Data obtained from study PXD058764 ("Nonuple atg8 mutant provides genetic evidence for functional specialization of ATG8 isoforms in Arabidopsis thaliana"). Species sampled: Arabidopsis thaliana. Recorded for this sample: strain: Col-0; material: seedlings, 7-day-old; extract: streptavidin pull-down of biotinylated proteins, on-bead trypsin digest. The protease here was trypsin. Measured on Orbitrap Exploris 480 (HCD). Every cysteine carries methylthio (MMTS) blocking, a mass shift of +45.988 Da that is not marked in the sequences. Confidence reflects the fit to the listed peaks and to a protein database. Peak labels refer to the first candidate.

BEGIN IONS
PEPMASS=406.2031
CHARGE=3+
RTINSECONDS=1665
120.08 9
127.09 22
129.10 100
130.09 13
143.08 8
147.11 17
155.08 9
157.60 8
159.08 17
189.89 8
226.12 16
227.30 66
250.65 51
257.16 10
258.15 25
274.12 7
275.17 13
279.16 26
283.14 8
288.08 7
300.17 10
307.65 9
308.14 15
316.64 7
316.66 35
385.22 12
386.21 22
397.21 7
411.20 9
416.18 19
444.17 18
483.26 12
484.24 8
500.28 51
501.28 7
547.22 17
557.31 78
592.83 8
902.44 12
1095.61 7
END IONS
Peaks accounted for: {"y(1)": 147.11, "y(2)": 275.17, "y(4)": 500.28, "y(4)²⁺": 250.65, "y(5)": 557.31, "y(5)²⁺": 279.16, "b(5)": 547.22, "y(1)-H2O": 129.10, "y(1)-NH3": 130.09, "y(2)-H2O": 257.16, "y(2)-NH3": 258.15, "y(3)-H2O": 385.22, "y(3)-NH3": 386.21, "y(4)-NH3": 483.26, "int(GP-CO)": 127.09, "int(GP)": 155.08, "int(PQ)": 226.12, "int(GPQ)": 283.14, "int(DDG)": 288.08, "int(GPQQ)": 411.20, "int(KDDG)": 416.18}
Candidate sequences:
  MKDDGLGPQQK 99%
Monoisotopic mass: 1215.5918 Da | Precursor error: -3.5 ppm | Backbone bonds with an ion: 5 of 10 | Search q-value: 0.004 | Neutral mass: 1215.587 Da